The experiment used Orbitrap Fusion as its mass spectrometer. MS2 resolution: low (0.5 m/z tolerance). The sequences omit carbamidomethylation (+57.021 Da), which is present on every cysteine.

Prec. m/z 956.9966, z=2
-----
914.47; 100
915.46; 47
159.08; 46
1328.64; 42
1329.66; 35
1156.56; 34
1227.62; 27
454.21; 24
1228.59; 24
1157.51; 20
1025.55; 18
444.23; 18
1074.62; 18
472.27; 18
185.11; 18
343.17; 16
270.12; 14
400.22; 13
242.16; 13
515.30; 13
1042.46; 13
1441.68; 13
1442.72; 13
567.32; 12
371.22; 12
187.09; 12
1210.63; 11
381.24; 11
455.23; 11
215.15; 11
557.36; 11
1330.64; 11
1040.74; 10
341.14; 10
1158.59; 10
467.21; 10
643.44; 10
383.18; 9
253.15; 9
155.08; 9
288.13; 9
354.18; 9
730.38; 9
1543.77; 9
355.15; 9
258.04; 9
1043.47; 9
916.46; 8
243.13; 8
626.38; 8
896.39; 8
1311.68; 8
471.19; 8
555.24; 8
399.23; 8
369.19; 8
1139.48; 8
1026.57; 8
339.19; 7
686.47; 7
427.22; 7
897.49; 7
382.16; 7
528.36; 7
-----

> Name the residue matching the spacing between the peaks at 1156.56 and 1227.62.
Between the peaks lies a gap of 71.06, matching alanine (A), for which the residue mass is 71.04.

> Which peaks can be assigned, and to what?
914.47 is y9; 915.46 is y9 isotope; 159.08 is Imm-W; 1328.64 is y13; 1329.66 is y13 isotope; 1156.56 is y11; 1227.62 is y12; 454.21 is b4-H2O; 1228.59 is y12 isotope; 1157.51 is y11 isotope; 1025.55 is y10-NH3; 444.23 is y4; 472.27 is b4; 185.11 is b2; 343.17 is y3 or a3; 242.16 is y2; 515.30 is y5; 1042.46 is y10; 1441.68 is y14; 1442.72 is y14 isotope; 567.32 is b5-H2O; 371.22 is b3; 1210.63 is y12-NH3; 557.36 is a5; 643.44 is y6; 155.08 is y1; 354.18 is b3-NH3; 730.38 is y7; 1043.47 is y10 isotope; 626.38 is y6-NH3; 1311.68 is y13-NH3; 1139.48 is y11-NH3; 1026.57 is y10-NH3 isotope; 686.47 is b6; 427.22 is y4-NH3

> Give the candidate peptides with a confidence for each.
LAWTLTANQPSSQATTSK[Label:13C(6)15N(2)]
ID confidence: confident, 99%

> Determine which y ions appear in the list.
y1, y2, y4, y5, y6, y7, y9, y10, y11, y12, y13 and y14.

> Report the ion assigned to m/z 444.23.
Identity of m/z 444.23: y4 - the last 4 residues (TTSK), charge 1+.